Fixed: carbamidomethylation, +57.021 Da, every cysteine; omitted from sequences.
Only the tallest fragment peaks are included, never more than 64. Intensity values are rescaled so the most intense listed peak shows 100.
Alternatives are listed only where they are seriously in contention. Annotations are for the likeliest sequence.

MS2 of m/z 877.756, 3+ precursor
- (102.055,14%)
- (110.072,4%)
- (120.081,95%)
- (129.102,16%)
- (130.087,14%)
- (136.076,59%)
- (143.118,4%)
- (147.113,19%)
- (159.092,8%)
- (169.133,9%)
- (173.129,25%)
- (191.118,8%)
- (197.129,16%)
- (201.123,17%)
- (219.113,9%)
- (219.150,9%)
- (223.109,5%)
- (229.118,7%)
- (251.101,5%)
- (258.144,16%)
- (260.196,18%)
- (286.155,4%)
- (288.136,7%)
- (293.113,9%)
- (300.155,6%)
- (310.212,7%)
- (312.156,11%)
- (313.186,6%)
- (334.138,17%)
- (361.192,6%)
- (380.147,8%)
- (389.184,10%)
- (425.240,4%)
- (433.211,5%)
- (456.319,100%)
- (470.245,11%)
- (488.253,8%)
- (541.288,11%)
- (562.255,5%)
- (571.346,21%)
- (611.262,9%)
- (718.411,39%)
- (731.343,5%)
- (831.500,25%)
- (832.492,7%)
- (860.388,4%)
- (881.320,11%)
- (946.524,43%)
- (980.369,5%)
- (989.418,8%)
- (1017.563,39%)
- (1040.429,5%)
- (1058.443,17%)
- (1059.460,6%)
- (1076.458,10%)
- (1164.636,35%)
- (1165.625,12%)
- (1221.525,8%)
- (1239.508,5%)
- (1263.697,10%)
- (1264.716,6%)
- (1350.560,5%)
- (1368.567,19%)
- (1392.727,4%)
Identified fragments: 456.32 -> y4, 120.08 -> imm(F), 136.08 -> imm(Y), 946.52 -> y8, 718.41 -> y6, 1017.56 -> y9, 1164.64 -> y10, 831.50 -> y7, 173.13 -> a2, 571.35 -> y5, 1368.57 -> b13, 147.11 -> y1, 260.20 -> y2, 201.12 -> b2, 334.14 -> internal-FAD, 1058.44 -> b11-18, 197.13 -> internal-PV, 258.14 -> b3, 129.10 -> y1-18, 130.09 -> y1-17, 102.06 -> imm(E), 312.16 -> internal-DPV, 541.29 -> b6-18, 470.25 -> b5-18, 1263.70 -> y11, 1076.46 -> b11, 389.18 -> b4, 219.11 -> internal-FA, 293.11 -> internal-YE, 169.13 -> internal-PV-28, 488.25 -> b5, 191.12 -> internal-FA-28, 380.15 -> internal-ESY, 1221.53 -> b12-18, 989.42 -> b10, 229.12 -> internal-EV, 288.14 -> internal-VGM, 310.21 -> internal-PVI, 300.16 -> internal-ADL, 361.19 -> a4, 1350.56 -> b13-18, 223.11 -> internal-SY-28, 251.10 -> internal-SY, 731.34 -> b8, 433.21 -> internal-VFAD, 1239.51 -> b12, 860.39 -> b9, 1392.73 -> y12, 425.24 -> internal-DPVI
Rank 1: TVGMVAGDEESYEVFADLFDPVIK
Assignment confidence: 99%
Molecular formula: C119H179N25O40S
Monoisotopic mass: 2630.2462 Da
Explained intensity: 90%
Bond coverage: 19 of 23
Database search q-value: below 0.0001
Protein match: Creatine kinase S-type, mitochondrial (Ckmt2, Q6P8J7)
Location: 105-128
Protein's organism: Mus musculus
Measured neutral mass: 2630.246 Da

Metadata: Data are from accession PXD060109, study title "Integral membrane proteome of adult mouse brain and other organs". The sample derives from Mus musculus. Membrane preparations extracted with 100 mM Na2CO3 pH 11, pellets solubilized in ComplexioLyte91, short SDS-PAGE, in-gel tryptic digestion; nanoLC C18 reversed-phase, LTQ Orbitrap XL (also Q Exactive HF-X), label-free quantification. Conditions of this sample: genotype: wild type; material: heart; extract: integral membrane fraction (carbonate-extracted); time: adult. The sample was digested using trypsin.